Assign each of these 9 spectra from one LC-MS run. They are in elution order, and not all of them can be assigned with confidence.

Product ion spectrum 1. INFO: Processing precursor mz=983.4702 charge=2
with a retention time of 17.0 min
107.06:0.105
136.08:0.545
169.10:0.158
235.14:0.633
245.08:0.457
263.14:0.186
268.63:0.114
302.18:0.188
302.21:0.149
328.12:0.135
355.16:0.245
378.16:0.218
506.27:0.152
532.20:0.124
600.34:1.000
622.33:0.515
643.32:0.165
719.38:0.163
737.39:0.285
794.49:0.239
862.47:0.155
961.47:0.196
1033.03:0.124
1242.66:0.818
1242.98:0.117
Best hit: VYDETDPAISHHPEQVK at M+1 (confidence 90%)
Calculated mass: 1963.9276 Da | Explained intensity: 70% | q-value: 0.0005 | Source protein: 2-oxoglutarate dehydrogenase, mitochondrial (PTTT1_LOCUS17809, A0A8J9X2L8) | Location: 929-945 | Precursor neutral mass: 1964.926 Da (M+1 peak)
Explained peaks:
136.08  Imm-Y
169.10  int(PA)
235.14  a2
245.08  int(DE)
263.14  b2
355.16  int(PEQ)
378.16  b3
506.27  int(PAISH)
600.34  y5
719.38  y6-18
737.39  y6
961.47  y8
1242.66  y11

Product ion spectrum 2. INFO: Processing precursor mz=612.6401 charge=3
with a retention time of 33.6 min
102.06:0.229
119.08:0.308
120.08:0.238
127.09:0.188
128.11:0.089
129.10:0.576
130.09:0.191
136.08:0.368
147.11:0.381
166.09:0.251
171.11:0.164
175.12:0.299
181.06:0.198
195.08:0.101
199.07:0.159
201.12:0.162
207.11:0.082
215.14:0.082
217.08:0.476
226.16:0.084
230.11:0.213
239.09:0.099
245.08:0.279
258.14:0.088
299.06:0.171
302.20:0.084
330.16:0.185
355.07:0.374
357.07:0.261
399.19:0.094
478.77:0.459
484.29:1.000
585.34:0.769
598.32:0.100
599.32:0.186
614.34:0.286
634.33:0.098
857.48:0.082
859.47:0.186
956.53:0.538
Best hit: DESTSSSLAPPKPTNFR at M+2 (confidence 90%)
Calculated mass: 1832.8905 Da | Explained intensity: 30% | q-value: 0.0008 | Source protein: Uncharacterized protein (PHATR_46709, B5Y3J3) | Location: 844-860 | Precursor neutral mass: 1834.898 Da (M+2 peak)
Explained peaks:
102.06  Imm-E
120.08  Imm-F
175.12  y1
217.08  a2
245.08  b2
478.77  y8^2
614.34  y11^2
634.33  y5
859.47  y7
956.53  y8

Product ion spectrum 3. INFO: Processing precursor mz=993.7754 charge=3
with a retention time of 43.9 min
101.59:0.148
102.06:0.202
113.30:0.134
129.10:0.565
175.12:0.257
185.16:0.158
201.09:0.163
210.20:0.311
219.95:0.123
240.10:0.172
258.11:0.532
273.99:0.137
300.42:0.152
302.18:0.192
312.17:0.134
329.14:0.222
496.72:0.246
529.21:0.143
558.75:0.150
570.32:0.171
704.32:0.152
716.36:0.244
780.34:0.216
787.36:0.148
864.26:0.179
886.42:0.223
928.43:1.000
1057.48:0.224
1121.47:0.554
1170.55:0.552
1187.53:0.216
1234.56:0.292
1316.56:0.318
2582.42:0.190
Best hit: KIDSNDNVDDAEQEAVIEPDEM(+15.99)VTER at M+2 (confidence 60%) / KIDSNDNVDDAEQ(+0.98)EAVIEPDEM(+15.99)VTER at M+1 (confidence 30%)
Either deamidation, or the instrument picked a heavier isotope.
Source protein: Uncharacterized protein (PHATRDRAFT_48420, B7G727) | Location: 282-307 | Precursor neutral mass: 2978.304 Da (M+2 peak)
Explained peaks for the first candidate:
102.06  Imm-E
175.12  y1
329.14  int(DNV)
496.72  y8^2
558.75  b10^2
716.36  y6-64
787.36  b7
886.42  b8
928.43  y8-64
1057.48  y9-64
1121.47  y9
1187.53  b11
1234.56  y10
1316.56  b12

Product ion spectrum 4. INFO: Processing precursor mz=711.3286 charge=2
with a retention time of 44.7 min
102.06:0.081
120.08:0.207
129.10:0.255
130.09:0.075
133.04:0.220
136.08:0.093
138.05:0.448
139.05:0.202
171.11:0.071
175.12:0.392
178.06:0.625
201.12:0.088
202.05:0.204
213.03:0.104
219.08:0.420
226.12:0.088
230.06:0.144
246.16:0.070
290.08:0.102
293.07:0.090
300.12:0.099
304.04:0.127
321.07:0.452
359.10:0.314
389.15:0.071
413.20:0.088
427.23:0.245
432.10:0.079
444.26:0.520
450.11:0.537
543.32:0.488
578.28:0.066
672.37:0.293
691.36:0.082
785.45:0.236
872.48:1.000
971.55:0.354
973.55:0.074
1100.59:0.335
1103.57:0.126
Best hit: C(+57.02)C(+57.02)EVSLEVPTAR at M+1 (confidence 99%)
Calculated mass: 1419.6486 Da | Explained intensity: 59% | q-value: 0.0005 | Source protein: V-type proton ATPase subunit G (PHATR_44050, B5Y573) | Location: 103-114 | Precursor neutral mass: 1420.643 Da (M+1 peak)
Explained peaks:
102.06  Imm-E
133.04  a1
175.12  y1
201.12  int(SL)
246.16  y2
290.08  int(C(+57.02)E)
293.07  a2
321.07  b2
389.15  int(C(+57.02)EV)
427.23  y4-17
432.10  b3-18
444.26  y4
450.11  b3
543.32  y5
672.37  y6
785.45  y7
872.48  y8
971.55  y9
1100.59  y10

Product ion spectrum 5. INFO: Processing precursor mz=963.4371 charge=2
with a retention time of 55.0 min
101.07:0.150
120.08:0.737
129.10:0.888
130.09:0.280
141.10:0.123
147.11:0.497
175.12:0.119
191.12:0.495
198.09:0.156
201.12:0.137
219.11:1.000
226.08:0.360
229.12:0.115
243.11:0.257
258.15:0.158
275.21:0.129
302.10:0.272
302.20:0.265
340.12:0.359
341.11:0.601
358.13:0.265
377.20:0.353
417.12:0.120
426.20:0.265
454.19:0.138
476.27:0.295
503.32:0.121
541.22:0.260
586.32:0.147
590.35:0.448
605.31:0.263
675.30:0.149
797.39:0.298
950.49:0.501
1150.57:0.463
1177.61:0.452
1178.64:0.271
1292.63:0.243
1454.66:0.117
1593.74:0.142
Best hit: QNDLSGC(+57.02)PDSFVEVTEK at M+1 (confidence 99%)
Calculated mass: 1923.8520 Da | Explained intensity: 55% | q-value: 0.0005 | Source protein: Fe2OG dioxygenase domain-containing protein (PTTT1_LOCUS38601, A0A8J9X7Q7) | Location: 118-134 | Precursor neutral mass: 1924.860 Da (M+1 peak)
Explained peaks:
101.07  a1
120.08  Imm-F
129.10  y1-18
130.09  y1-17
147.11  y1
201.12  int(LS)
226.08  b2-17
229.12  int(DL)
243.11  b2
258.15  y2-18
340.12  b3-18
341.11  b3-17
358.13  b3
377.20  y3
454.19  b4-17
476.27  y4
541.22  b5-17
605.31  y5
675.30  y12-18^2
1150.57  y10
1454.66  y13

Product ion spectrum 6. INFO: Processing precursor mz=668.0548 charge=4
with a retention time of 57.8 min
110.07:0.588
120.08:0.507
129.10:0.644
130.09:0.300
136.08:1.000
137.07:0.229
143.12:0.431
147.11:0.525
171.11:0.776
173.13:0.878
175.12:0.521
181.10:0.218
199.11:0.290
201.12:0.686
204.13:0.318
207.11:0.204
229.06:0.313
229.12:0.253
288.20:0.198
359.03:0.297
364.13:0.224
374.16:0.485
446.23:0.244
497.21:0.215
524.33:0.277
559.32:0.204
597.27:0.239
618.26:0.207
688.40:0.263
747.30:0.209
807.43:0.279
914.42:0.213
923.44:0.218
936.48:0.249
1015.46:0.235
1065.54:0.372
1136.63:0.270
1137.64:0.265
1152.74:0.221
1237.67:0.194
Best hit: HLDDHEYTVTVEDVTDC(+57.02)DHVLR at M+1 (confidence 90%)
Calculated mass: 2667.1871 Da | Explained intensity: 31% | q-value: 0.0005 | Source protein: J domain-containing protein (PHATRDRAFT_18036, B7FRV0) | Location: 313-334 | Precursor neutral mass: 2668.190 Da (M+1 peak)
Explained peaks:
110.07  Imm-H
136.08  Imm-Y
175.12  y1
288.20  y2
374.16  b6^2
497.21  b8-18^2
524.33  y4
597.27  b10-18^2
618.26  b5
747.30  b6
914.42  y7
1015.46  y8

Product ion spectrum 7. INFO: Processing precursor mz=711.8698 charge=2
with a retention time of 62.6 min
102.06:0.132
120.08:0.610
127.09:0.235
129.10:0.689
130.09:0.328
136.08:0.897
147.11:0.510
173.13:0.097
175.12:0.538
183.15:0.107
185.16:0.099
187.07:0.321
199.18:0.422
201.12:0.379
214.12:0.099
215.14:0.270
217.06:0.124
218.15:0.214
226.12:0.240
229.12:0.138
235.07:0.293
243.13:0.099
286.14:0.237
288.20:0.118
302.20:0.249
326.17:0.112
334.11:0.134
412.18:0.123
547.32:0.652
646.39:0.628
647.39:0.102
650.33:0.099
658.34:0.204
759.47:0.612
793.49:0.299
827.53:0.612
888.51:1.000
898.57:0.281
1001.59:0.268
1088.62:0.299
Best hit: GEM(+15.99)SLELVSATIR at M+1 (confidence 99%)
Calculated mass: 1420.7232 Da | Explained intensity: 37% | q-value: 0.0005 | Source protein: MI domain-containing protein (PHATRDRAFT_47943, B7G5G1) | Location: 605-617 | Precursor neutral mass: 1421.725 Da (M+1 peak)
Explained peaks:
102.06  Imm-E
175.12  y1
187.07  b2
288.20  y2
334.11  b3
547.32  y5
646.39  y6
759.47  y7
888.51  y8
1001.59  y9
1088.62  y10

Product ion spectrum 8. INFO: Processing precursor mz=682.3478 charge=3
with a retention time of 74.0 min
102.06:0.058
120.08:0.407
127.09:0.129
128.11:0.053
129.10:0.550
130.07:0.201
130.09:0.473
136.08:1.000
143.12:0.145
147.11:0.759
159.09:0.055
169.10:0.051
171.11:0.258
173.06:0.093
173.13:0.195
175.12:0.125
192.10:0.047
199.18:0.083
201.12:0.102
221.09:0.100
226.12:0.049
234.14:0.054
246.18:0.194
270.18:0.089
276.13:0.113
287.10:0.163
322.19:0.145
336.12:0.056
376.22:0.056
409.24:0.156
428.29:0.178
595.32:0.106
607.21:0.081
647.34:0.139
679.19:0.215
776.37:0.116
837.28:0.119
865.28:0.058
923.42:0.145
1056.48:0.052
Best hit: DGNVANIDKELVEGVDAASK at M+1 (confidence 90%)
Calculated mass: 2043.0120 Da | Explained intensity: 35% | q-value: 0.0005 | Source protein: Ancillary SecYEG translocon subunit/Cell division coordinator CpoB TPR domain-containing protein (PTTT1_LOCUS40131, A0A8J9SBI4) | Location: 177-196 | Precursor neutral mass: 2044.022 Da (M+1 peak)
Explained peaks:
102.06  Imm-E
129.10  y1-18
130.09  y1-17
147.11  y1
173.06  b2
234.14  y2
287.10  b3
376.22  y4
647.34  y7
776.37  y8
1056.48  b10

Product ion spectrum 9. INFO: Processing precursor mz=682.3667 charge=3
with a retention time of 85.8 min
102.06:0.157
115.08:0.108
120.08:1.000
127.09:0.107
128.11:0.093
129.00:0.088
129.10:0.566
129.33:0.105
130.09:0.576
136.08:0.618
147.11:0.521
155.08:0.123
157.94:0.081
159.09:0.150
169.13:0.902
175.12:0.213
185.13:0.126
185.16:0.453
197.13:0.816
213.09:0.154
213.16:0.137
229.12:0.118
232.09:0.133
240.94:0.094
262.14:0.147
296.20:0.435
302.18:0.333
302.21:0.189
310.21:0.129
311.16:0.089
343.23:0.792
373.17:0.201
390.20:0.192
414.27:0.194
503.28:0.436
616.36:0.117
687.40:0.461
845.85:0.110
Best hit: VLPVVFDAGTNNEALLQDK at M+2 (confidence 90%)
Calculated mass: 2042.0684 Da | Explained intensity: 49% | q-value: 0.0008 | Source protein: Malic enzyme (ME1, B7FRZ7) | Location: 261-279 | Precursor neutral mass: 2044.078 Da (M+2 peak)
Explained peaks:
102.06  Imm-E
120.08  Imm-F
129.10  y1-18
130.09  y1-17
147.11  y1
185.16  a2
213.16  b2
262.14  y2
296.20  int(PVV)
310.21  b3
373.17  y3-17
390.20  y3
503.28  y4
616.36  y5
687.40  y6

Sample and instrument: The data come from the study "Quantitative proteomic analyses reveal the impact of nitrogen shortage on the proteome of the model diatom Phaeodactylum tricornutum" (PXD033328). This one is from Phaeodactylum tricornutum. Conditions of this sample: strain: Pt1 CCMP2561; material: cells; time: 7 days. The protein sample was treated with trypsin for digestion. Recorded with HCD fragmentation (instrument: Q Exactive HF).